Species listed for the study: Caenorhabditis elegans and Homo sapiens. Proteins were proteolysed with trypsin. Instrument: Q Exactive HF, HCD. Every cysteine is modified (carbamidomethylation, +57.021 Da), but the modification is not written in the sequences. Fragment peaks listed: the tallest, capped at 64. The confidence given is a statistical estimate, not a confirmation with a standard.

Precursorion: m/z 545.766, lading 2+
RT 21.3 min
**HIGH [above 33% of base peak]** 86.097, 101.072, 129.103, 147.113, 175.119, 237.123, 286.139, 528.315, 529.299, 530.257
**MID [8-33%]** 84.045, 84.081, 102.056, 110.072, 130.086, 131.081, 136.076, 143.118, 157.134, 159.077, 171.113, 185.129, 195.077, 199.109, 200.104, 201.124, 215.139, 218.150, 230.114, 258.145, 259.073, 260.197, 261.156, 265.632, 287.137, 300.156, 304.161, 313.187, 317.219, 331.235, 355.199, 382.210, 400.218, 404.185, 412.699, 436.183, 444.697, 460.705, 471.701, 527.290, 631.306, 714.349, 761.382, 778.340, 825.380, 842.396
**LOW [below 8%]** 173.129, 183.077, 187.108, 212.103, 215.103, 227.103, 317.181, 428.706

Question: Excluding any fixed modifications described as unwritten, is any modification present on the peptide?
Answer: Yes, this peptide carries oxidation on M4.

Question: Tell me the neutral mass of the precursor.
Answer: Subtract 1.00728 from the m/z and multiply the result by 2: 1089.517 Da.

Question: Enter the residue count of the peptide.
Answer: 9 residues long.

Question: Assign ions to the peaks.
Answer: Imm-E-H2O at 84.05, Imm-L/I at 86.10, Imm-Q at 101.07, Imm-E at 102.06, a2 at 157.13, y1 at 175.12, b2 at 185.13, y4++ at 265.63, y2-NH3 at 287.14, y2 at 304.16, b3 at 313.19, y7-H2O++ at 444.70, y4 at 530.26, y5 at 631.31, y6 at 778.34, y7-CH4SO at 842.40

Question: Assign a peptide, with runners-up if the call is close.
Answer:
#1 LAQM(ox)TPEER (confidence 0.99)

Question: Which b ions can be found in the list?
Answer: b2 and b3.

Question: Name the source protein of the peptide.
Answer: NUCleoBindin homolog (nucb-1, Q8MQ51, Caenorhabditis elegans), residues 204 to 212; the same sequence is also encoded elsewhere (other genes: 1).